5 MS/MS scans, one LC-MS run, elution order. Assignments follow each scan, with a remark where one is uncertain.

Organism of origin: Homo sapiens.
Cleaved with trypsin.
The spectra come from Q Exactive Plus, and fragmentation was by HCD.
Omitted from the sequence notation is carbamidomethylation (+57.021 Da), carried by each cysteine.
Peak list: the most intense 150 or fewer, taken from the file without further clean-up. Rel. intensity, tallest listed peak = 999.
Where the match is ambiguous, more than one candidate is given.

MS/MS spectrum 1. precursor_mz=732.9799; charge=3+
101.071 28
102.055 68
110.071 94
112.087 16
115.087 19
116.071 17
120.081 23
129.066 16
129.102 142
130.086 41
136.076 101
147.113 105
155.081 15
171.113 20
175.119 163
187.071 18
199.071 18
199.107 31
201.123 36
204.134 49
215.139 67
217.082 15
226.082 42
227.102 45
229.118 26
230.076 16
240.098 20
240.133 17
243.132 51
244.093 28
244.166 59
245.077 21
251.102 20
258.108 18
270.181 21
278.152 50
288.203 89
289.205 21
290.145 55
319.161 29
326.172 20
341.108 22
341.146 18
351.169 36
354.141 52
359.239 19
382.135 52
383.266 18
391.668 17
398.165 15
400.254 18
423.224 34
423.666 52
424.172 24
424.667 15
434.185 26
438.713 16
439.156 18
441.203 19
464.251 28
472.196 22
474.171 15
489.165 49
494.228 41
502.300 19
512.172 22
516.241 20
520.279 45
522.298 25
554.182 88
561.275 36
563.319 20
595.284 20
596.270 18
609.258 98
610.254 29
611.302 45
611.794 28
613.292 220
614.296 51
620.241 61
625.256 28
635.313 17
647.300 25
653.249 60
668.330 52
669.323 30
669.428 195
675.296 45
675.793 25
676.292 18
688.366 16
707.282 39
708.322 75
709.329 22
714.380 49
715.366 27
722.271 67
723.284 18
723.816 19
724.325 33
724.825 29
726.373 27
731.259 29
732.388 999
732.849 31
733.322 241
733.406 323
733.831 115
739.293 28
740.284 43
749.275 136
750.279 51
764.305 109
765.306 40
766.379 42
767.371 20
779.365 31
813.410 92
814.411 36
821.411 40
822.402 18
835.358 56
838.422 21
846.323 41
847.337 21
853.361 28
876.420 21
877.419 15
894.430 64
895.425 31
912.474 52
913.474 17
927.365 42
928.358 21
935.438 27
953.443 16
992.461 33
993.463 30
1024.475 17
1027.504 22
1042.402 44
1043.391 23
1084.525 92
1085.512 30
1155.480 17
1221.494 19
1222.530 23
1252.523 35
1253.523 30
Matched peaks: y1 (147.11), y2 (204.13), y3 (319.16), y4 (434.19), y7 (707.28), y7^2 (354.14), y8 (764.31), y9 (927.37), y10 (1042.40), y11 (1155.48), y12 (1252.52), y13^2 (675.30), y14^2 (723.82), b5 (620.24), b6 (749.28), b7 (846.32), b7^2 (423.67), b8^2 (472.20), y1-H2O (129.10), y1-NH3 (130.09), b3-NH3 (341.15), b6-H2O (731.26), int(PLD) (326.17), int(PPLD) (423.22), int(M[Oxidation]DEP) (489.17), int(PPPLD) (520.28), Imm-E (102.06), Imm-Y (136.08), y13^2 isotope (675.79), y13^2 2nd isotope (676.29), b6 isotope (750.28), y8 isotope (765.31), y12 isotope (1253.52)
Candidate sequences: {"KNDM[Oxidation]DEPPPLDYGSGEDDGK via the M+2 peak": "confident, 99%"}

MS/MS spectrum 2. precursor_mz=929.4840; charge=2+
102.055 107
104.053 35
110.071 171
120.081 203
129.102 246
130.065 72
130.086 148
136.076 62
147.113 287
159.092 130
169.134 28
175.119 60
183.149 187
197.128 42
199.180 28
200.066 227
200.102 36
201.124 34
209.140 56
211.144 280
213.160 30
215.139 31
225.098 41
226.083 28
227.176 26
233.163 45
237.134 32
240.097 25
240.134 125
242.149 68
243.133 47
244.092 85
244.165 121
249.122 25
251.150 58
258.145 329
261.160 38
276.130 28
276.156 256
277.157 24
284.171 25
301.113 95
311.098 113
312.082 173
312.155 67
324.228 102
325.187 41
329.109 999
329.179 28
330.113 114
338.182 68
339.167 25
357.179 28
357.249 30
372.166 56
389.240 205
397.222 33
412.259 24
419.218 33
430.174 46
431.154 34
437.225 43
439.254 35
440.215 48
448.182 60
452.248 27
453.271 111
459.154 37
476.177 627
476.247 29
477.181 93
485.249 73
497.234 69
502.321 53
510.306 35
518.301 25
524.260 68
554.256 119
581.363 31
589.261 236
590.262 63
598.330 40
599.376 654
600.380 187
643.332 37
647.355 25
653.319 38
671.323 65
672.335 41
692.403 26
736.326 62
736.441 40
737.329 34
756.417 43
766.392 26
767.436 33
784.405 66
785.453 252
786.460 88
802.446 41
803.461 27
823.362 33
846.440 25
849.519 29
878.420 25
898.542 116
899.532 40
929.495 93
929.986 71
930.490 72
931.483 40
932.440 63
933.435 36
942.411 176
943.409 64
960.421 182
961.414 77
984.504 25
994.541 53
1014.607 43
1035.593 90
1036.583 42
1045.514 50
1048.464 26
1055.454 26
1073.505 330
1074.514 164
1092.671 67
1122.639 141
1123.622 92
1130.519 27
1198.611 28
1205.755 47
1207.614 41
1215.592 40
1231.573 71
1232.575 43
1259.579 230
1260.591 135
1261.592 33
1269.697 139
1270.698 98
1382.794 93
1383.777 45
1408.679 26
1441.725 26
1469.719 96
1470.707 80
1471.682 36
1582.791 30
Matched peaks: y1 (147.11), y2 (276.16), y3 (389.24), y4 (502.32), y5 (599.38), y6 (785.45), y7 (898.54), y8 (1035.59), y8^2 (518.30), y9 (1122.64), y10 (1269.70), y11 (1382.79), b2 (200.07), b3 (329.11), b4 (476.18), b5 (589.26), b6 (736.33), b7 (823.36), b8 (960.42), b9 (1073.51), b10 (1259.58), b12 (1469.72), b13 (1582.79), y1-H2O (129.10), y1-NH3 (130.09), y2-H2O (258.15), y5-H2O (581.36), y12-H2O^2 (756.42), b3-H2O (311.10), b3-NH3 (312.08), b4-NH3 (459.15), b8-H2O (942.41), a3 (301.11), a4 (448.18), a9 (1045.51), a12 (1441.73), int(PL-CO) (183.15), int(LI-CO) (199.18), int(PL) (211.14), int(IE-CO) (215.14), int(SH) (225.10), int(NE-H2O) (226.08), int(LI) (227.18), int(FL-CO) (233.16), int(IE) (243.13), int(NE) (244.09), int(HL) (251.15), int(FL) (261.16), int(PLI) (324.23), int(SHL) (338.18), int(FSH) (372.17), int(LWP) (397.22), int(PLIE) (453.27), int(LFSH) (485.25), int(LWPL) (510.31), int(SHLW) (524.26), Imm-E (102.06), Imm-H (110.07), Imm-F (120.08), Imm-W (159.09), y2 isotope (277.16), b3 isotope (330.11), b4 isotope (477.18), b5 isotope (590.26), y5 isotope (600.38), b6 isotope (737.33), y6 isotope (786.46), b8-H2O isotope (943.41), b9 isotope (1074.51), b10 isotope (1260.59), b10 2nd isotope (1261.59), y10 isotope (1270.70)
Candidate sequences: {"[Formyl]-GNEFLFSHLWPLIEK": "fairly confident, 90%"}

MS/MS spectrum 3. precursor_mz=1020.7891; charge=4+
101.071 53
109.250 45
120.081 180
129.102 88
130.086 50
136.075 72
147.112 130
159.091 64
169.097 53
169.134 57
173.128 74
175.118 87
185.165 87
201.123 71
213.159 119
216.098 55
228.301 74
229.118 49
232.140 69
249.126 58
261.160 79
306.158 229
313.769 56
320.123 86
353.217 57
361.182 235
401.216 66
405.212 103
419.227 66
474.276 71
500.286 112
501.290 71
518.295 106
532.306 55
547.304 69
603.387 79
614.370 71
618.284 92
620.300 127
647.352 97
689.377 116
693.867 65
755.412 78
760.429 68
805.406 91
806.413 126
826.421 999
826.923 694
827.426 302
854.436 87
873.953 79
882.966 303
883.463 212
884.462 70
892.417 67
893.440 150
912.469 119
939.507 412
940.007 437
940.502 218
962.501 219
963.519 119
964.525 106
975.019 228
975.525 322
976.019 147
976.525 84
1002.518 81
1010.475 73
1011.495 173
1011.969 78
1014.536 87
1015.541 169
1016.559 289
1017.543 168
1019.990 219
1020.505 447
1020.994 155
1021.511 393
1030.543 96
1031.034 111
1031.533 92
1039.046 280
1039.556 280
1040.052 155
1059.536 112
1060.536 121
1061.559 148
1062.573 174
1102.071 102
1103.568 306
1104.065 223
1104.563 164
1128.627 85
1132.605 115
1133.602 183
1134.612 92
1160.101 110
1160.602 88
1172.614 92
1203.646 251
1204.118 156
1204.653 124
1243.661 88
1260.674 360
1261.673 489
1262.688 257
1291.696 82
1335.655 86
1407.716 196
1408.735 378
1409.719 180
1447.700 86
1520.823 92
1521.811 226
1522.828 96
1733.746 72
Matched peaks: y1 (175.12), y2 (232.14), y3 (361.18), y6 (618.28), y16^2 (826.42), y17^2 (882.97), y18^2 (939.51), y19^2 (975.02), y20^2 (1039.05), y21^2 (1103.57), y22^2 (1160.10), y23^2 (1203.65), b13 (1447.70), y17-H2O^2 (873.95), y20-NH3^2 (1030.54), Imm-Q (101.07), Imm-Y (136.08), y16^2 isotope (826.92), y16^2 2nd isotope (827.43), y17^2 isotope (883.46), y18^2 isotope (940.01), y18^2 2nd isotope (940.50), y19^2 isotope (975.53), y19^2 2nd isotope (976.02), y19^2 3rd isotope (976.53), y20^2 isotope (1039.56), y20^2 2nd isotope (1040.05), y21^2 isotope (1104.07), y21^2 2nd isotope (1104.56), y22^2 isotope (1160.60)
Candidate sequences: {"EYLESQSQKPVSALLSLEQALLPAILPSRPSDAADEGR via the M+1 peak": "fairly confident, 85%"}

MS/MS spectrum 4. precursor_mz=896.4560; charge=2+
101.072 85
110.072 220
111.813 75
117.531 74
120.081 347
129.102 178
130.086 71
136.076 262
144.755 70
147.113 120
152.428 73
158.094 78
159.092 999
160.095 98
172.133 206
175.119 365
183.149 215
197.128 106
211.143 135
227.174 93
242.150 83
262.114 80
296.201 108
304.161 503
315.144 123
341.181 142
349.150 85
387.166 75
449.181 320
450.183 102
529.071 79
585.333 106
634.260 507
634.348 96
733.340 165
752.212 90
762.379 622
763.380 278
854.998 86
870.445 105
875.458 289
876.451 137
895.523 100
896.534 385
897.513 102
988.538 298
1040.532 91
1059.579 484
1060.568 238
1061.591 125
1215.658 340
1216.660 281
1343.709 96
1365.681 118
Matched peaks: y1 (175.12), y2 (304.16), y6 (762.38), y7 (875.46), y8 (988.54), y9 (1059.58), y11 (1215.66), y12 (1343.71), b3 (449.18), b5 (634.26), b6 (733.34), y1-NH3 (158.09), int(LP-CO) (183.15), int(LP) (211.14), int(LL) (227.17), int(WQ) (315.14), Imm-Q (101.07), Imm-F (120.08), Imm-Y (136.08), Imm-W (159.09), Imm-W isotope (160.10), b3 isotope (450.18), y6 isotope (763.38), y11 isotope (1216.66)
Candidate sequences: {"[Formyl]-YAWQGVALLPFVDER": "fairly confident, 90%"}

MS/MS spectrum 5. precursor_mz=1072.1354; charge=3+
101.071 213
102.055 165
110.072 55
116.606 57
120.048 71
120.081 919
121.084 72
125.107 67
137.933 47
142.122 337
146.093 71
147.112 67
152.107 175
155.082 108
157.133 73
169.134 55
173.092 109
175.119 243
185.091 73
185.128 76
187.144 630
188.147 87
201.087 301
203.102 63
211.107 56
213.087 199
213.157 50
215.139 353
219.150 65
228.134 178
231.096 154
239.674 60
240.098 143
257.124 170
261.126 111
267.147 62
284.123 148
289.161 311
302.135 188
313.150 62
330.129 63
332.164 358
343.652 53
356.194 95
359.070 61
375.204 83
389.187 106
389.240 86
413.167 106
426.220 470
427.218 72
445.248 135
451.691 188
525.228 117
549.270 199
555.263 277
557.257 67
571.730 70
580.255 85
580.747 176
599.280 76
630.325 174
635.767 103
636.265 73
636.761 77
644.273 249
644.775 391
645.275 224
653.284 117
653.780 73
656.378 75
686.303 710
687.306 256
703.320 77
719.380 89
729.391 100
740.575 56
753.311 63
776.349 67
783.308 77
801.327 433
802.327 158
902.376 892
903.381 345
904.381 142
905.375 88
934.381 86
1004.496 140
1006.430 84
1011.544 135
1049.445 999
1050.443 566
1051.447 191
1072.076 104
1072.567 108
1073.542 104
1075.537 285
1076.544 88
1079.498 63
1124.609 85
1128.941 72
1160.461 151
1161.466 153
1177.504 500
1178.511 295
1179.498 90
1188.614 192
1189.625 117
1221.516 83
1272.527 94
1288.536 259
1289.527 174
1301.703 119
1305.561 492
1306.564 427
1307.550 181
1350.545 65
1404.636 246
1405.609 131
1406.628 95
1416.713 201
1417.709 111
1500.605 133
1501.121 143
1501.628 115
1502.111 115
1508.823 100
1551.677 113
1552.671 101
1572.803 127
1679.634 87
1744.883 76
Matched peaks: no assignments
Candidate sequences: not identified